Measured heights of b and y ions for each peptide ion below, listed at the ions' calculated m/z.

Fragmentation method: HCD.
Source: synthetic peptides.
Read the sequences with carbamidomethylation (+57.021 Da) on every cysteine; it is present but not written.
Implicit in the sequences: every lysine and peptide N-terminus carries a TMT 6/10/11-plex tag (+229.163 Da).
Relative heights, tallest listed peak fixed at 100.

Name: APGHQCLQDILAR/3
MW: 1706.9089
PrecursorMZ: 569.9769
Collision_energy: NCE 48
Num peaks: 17
175.119 38 y1
246.156 9 y2
296.674 16 b4^2+
301.207 63 b1
359.240 8 y3
360.703 17 b5^2+
398.260 13 b2
440.718 5 b6^2+
455.282 100 b3
472.324 29 y4
497.261 1 b7^2+
587.351 6 y5
592.340 18 b4
715.410 5 y6
720.399 2 b5
828.494 4 y7
988.524 3 y8

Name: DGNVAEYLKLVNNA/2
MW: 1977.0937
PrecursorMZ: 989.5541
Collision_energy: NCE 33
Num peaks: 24
204.098 3 y2
318.141 3 y3
345.197 42 b1
402.219 11 b2
516.262 47 b3
615.330 32 b4
686.367 25 b5
724.911 100 b9^2+
781.453 64 b10^2+
815.410 33 b6
830.987 43 b11^2+
887.551 14 y6
888.009 26 b12^2+
945.030 18 b13^2+
978.473 22 b7
1000.635 7 y7
1091.557 14 b8
1163.699 7 y8
1292.741 8 y9
1363.778 6 y10
1448.815 3 b9
1462.847 2 y11
1561.899 1 b10
1633.911 3 y13

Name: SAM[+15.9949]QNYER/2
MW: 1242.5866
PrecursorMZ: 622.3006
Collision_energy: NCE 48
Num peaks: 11
175.119 100 y1
304.162 10 y2
317.202 46 b1
388.239 64 b2
467.225 10 y3
535.275 7 b3
581.268 6 y4
663.333 3 b4
709.326 16 y5
777.376 4 b5
940.440 4 b6

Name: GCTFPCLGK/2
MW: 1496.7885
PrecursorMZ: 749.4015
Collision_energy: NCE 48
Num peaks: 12
287.192 71 b1
376.276 28 y1
433.297 44 y2
447.222 100 b2
546.381 16 y3
548.270 63 b3
695.338 19 b4
706.412 9 y4
792.391 2 b5
803.465 15 y5
950.533 2 y6
952.422 2 b6

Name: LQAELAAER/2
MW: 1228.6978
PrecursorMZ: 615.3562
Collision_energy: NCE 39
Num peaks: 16
175.119 100 y1
304.162 6 y2
343.254 42 b1
375.199 5 y3
446.236 9 y4
471.313 33 b2
542.350 25 b3
559.320 34 y5
671.393 90 b4
688.362 7 y6
759.400 21 y7
784.477 50 b5
855.514 38 b6
887.458 34 y8
926.551 18 b7
1055.593 16 b8

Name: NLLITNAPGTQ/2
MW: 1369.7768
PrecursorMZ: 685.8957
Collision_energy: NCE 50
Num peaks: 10
147.076 41 y1
248.124 13 y2
305.146 3 y3
344.213 82 b1
402.198 8 y4
457.297 100 b2
570.381 85 b3
683.465 20 b4
784.513 5 b5
898.556 2 b6

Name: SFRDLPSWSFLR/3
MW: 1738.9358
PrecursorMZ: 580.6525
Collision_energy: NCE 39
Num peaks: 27
175.119 71 y1
288.203 5 y2
310.690 16 b3^2+
317.202 6 b1
368.203 100 b4^2+
424.745 12 b5^2+
435.271 8 y3
446.737 15 y7^2+
464.271 10 b2
473.271 8 b6^2+
516.787 13 b7^2+
522.303 25 y4
609.827 16 b8^2+
638.844 5 y10^2+
653.343 72 b9^2+
708.383 25 y5
712.378 5 y11^2+
726.877 30 b10^2+
735.399 6 b4
783.419 16 b11^2+
795.415 32 y6
848.483 2 b5
892.468 52 y7
1005.552 18 y8
1032.568 2 b7
1120.579 4 y9
1305.679 3 b9

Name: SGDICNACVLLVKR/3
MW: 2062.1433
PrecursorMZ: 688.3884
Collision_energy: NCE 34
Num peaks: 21
175.119 58 y1
317.202 17 b1
372.768 8 y4^2+
429.310 8 y5^2+
478.845 8 y6^2+
489.251 100 b3
532.377 8 y2
558.860 8 y7^2+
594.378 8 y8^2+
602.335 42 b4
631.445 17 y3
651.400 8 y9^2+
731.415 17 y10^2+
744.529 17 y4
762.365 17 b5
787.957 58 y11^2+
857.613 17 y5
873.981 8 y13^2+
876.408 17 b6
945.023 25 b13^2+
947.445 17 b7